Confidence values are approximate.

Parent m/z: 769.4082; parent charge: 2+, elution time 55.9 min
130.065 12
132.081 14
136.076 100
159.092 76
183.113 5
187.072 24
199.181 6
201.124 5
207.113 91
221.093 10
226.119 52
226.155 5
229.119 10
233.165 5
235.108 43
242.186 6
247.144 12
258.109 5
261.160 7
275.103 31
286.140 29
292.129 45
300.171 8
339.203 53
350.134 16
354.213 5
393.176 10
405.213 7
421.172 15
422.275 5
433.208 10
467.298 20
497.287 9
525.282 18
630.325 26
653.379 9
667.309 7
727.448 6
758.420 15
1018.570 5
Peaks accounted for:
136.076,imm. Y
159.092,imm. W
187.072,int. GE
201.124,int. EV-CO
207.113,a2
221.093,int. YG
226.119,int. PQ
226.155,int. KP
229.119,int. EV
233.165,int. FI-CO
235.108,b2
242.186,int. IK
247.144,int. VF
261.160,int. FI
286.140,int. GEV
292.129,b3
300.171,int. LW
339.203,int. PQL
350.134,int. YGE
354.213,int. KPQ
393.176,a4
405.213,y3
421.172,b4
433.208,int. GEVF
467.298,int. IKPQ
525.282,int. PQLW
630.325,y5
667.309,b6
758.420,y6
1018.570,y8
Best match: AYGEVFIKPQLWS
Match probability: 99%
Mass error: +2.7 ppm; Cleavages seen: 8 of 12; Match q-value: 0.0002; Protein match: Pentraxin family member (CRP, F6PZG1); Observed mass: 1536.802 Da; Order taken from the database: A1-Y2, P9-Q10, L11-S13

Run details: The biological material was derived from Equus caballus. Sample details: material: synovial fluid; health: osteochondrosis; extract: ProteoMiner low-abundance protein enrichment, on-bead tryptic digest. The protein sample was treated with trypsin for digestion. Run on Q Exactive.